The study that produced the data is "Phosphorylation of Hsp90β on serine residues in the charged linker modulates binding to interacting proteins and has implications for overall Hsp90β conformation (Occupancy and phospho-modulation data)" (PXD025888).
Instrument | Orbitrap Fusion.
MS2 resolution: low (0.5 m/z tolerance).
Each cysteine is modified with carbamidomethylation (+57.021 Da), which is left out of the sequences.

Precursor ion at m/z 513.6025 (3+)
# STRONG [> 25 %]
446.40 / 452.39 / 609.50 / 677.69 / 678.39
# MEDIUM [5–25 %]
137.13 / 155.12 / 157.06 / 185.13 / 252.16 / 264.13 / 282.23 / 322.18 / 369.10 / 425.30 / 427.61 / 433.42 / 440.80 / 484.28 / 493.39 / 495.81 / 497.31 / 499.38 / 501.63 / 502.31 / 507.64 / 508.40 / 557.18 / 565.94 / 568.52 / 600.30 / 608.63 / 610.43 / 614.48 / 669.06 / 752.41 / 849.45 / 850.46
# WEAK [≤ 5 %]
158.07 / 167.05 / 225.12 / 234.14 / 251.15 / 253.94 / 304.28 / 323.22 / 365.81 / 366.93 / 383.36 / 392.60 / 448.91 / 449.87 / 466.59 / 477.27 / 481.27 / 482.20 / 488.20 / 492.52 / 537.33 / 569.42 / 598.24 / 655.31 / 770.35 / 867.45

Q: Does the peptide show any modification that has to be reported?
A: Yes, the peptide carries a heavy SILAC label on R6 and a heavy SILAC label on R14.

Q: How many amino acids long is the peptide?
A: A total of 14 residues.

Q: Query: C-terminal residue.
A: R = arginine.

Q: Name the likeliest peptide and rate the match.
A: ALHSDR[Label:13C(6)15N(4)]PPSASQPR[Label:13C(6)15N(4)], confident, 99%

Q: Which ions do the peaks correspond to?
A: 157.06 (a2); 264.13 (y2-H2O); 282.23 (y2); 322.18 (b3); 425.30 (y8^2+); 446.40 (y12-H2O^3+ or b13-H2O^3+); 452.39 (y12^3+ or b13^3+); 497.31 (y4); 508.40 (y9^2+); 565.94 (y10^2+); 609.50 (y11^2+); 655.31 (y6); 669.06 (b13-H2O^2+ or y12-H2O^2+); 677.69 (y12^2+ or b13^2+); 752.41 (y7); 849.45 (y8); 850.46 (y8 isotope)

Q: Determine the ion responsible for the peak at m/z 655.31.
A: Assignment for m/z 655.31: y6, i.e. the last 6 residues (SASQPR), charge 1+.

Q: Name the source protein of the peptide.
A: von Willebrand factor A domain-containing protein 5A (VWA5A, O00534), residues 631 to 644.

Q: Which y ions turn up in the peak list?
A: y2, y4, y6, y7, y8, y9, y10 and y11.

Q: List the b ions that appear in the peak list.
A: b3.